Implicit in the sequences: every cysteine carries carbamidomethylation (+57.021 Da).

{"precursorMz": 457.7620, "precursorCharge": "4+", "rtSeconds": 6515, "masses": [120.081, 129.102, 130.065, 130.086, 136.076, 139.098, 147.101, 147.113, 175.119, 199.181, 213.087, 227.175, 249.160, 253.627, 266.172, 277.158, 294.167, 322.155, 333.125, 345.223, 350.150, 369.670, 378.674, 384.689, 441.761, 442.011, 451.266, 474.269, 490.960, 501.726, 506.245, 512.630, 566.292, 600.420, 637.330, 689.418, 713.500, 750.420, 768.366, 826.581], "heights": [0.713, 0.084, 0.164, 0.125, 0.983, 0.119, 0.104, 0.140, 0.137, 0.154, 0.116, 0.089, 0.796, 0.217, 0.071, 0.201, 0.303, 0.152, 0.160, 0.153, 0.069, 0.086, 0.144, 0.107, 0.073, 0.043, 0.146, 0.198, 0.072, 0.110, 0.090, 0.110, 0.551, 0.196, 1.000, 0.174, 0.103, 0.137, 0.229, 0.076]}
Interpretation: RHPDYSVM[+15.9949]LLLRLAK, probability 0.99
PTMs: oxidation on M8
Calculated mass: 1827.0189 Da
Explained intensity: 33%
Bonds covered: 7 of 14
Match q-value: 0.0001
Measured neutral mass: 1827.019 Da
Residues whose order the peaks leave open: R1-H2, P3-D4, Y5-S6, V7-M8, L11-A14
Labelled peaks: {"imm. Y": 136.076, "b2": 294.167, "b4²⁺": 253.627, "y5": 600.420, "b6²⁺": 378.674, "y1": 147.113, "y1-NH3": 130.086, "b8²⁺": 501.726, "y6": 713.500, "b4": 506.245, "b6-H2O²⁺": 369.670, "y1-H2O": 129.102, "y7": 826.581, "precursor-CH4SO⁴⁺": 441.761, "a2": 266.172, "precursor-CH4SO⁴⁺ iso1": 442.011}

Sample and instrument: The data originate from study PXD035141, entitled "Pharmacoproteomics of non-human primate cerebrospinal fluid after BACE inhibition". Material from Macaca mulatta was analysed. CSF (50 µL) digested with LysC and trypsin by FASP, desalted on C18 STAGE tips. 1 µg peptides on EASY-nLC 1000, 50 cm C18 column, 270 min gradient, Q Exactive, top 10 fragmentation, label-free quantification. Experimental condition: material: cerebrospinal fluid. Protease for the digest: trypsin. Note that the data were acquired on Q Exactive with HCD fragmentation.